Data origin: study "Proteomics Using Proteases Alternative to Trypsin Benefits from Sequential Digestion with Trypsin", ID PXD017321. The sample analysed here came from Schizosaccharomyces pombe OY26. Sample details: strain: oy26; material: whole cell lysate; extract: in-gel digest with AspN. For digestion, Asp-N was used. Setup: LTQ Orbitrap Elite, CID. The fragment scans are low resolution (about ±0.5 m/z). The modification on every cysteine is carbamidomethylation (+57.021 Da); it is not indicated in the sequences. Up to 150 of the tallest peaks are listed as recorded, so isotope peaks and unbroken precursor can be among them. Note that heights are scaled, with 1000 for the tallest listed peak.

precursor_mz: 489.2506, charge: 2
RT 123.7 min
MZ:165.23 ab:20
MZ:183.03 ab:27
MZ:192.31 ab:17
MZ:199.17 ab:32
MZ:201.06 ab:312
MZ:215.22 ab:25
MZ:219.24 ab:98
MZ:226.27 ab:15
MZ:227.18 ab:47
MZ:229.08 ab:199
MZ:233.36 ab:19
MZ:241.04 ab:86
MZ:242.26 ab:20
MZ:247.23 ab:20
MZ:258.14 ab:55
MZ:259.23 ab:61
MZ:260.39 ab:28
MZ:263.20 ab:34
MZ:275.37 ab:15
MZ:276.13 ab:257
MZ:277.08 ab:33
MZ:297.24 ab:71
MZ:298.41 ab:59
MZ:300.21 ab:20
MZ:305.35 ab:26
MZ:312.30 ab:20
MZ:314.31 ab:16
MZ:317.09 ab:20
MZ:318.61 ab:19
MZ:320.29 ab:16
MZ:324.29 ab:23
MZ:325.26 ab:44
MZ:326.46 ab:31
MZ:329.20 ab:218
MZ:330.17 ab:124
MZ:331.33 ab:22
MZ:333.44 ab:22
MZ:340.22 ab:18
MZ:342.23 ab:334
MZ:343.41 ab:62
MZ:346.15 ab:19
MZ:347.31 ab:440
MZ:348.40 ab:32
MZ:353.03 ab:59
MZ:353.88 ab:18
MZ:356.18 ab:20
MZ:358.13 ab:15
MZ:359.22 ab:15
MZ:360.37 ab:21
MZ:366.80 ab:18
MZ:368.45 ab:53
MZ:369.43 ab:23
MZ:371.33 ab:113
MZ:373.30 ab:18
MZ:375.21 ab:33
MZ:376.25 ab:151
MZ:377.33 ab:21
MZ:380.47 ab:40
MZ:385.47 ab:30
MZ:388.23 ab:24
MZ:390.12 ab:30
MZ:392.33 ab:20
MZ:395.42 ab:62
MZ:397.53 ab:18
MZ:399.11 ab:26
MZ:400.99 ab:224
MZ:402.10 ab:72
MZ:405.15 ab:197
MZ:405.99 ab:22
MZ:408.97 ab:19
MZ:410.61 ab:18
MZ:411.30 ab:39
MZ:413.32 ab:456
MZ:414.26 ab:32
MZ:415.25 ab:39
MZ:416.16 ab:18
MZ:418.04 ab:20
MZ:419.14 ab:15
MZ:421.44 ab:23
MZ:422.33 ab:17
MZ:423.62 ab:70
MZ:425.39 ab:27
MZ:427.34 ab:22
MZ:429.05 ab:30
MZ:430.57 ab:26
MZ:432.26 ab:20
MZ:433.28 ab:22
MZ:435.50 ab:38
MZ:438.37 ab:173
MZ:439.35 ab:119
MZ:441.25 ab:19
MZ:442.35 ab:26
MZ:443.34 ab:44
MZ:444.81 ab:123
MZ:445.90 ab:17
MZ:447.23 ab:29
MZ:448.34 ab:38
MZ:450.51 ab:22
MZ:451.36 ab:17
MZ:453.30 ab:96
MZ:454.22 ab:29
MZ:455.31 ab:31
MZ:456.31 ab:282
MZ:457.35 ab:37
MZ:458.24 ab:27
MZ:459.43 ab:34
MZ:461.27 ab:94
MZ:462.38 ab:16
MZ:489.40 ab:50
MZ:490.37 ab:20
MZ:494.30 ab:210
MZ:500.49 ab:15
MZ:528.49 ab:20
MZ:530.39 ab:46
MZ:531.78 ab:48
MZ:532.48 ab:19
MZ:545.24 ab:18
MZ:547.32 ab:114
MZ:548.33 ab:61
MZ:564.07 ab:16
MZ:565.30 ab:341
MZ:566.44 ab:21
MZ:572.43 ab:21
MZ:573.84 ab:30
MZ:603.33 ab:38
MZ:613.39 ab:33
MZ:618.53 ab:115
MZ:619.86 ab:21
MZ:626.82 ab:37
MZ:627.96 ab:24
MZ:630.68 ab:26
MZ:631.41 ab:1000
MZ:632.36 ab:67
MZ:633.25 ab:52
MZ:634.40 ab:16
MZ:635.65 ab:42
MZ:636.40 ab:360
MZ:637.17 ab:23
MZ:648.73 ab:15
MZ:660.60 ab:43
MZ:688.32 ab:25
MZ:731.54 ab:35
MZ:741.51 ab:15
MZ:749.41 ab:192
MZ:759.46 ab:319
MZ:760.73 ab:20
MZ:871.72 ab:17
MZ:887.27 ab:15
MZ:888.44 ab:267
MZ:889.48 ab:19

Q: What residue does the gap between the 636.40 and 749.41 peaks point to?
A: Peak-to-peak difference 113.01; matches leucine or isoleucine (L/I), residue mass 113.08.

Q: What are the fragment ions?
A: a2 201.06, y2 219.24, b2 229.08, b3-H2O 324.29, y3-H2O 329.20, b3 342.23, y3 347.31, b4 413.32, b4 iso1 414.26, a5 456.31, y4 494.30, y5-H2O 547.32, y5 565.30, y5 iso1 566.44, b6-H2O 613.39, b6 631.41, b6 iso1 632.36, y6 636.40, y7 749.41, b7 759.46, b8 888.44, b8 iso1 889.48

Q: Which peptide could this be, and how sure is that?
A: DLLAAFQEA [almost certain, 99%]

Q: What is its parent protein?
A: Ribosome quality control complex subunit 2 (mtr1, Q9USN8), residues 266 to 274.

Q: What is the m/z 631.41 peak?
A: It is b6 at m/z 631.41: the first 6 residues (DLLAAF), charge 1+.

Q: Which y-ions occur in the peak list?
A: y2, y3, y4, y5, y6 and y7.

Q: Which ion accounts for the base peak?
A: It is b6 at m/z 631.41: the first 6 residues (DLLAAF), charge 1+.